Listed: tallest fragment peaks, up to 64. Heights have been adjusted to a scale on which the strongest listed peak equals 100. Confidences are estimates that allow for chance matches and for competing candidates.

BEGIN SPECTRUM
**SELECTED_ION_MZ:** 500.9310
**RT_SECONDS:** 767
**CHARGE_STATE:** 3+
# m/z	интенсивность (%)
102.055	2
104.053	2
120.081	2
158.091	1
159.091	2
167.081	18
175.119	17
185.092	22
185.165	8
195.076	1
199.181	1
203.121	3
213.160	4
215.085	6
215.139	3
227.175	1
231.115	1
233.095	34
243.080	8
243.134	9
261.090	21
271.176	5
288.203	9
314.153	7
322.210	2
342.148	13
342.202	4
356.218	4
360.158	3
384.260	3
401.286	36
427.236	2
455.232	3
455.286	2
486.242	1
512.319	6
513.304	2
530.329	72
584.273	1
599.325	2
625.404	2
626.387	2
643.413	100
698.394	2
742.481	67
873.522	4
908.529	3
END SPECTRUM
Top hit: MGFWAPLVLSHSR
ID confidence: high, 90%
Modified residues: none; Formula: C70H105N19O16S; Precursor error: +0.3 ppm; Precursor neutral mass: 1499.771 Da
Peak labels: {"104.05": "Imm-M", "120.08": "Imm-F", "158.09": "y1-NH3", "159.09": "Imm-W", "175.12": "y1", "486.24": "y4", "599.33": "y5", "698.39": "y6", "908.53": "y8"}

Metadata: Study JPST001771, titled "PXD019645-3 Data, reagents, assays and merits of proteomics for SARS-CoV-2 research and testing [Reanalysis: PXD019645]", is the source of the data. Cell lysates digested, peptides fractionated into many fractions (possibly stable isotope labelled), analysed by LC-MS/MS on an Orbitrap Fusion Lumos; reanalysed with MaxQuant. Sample details: material: cells. Enzyme: trypsin. Instrument used: Orbitrap Fusion Lumos.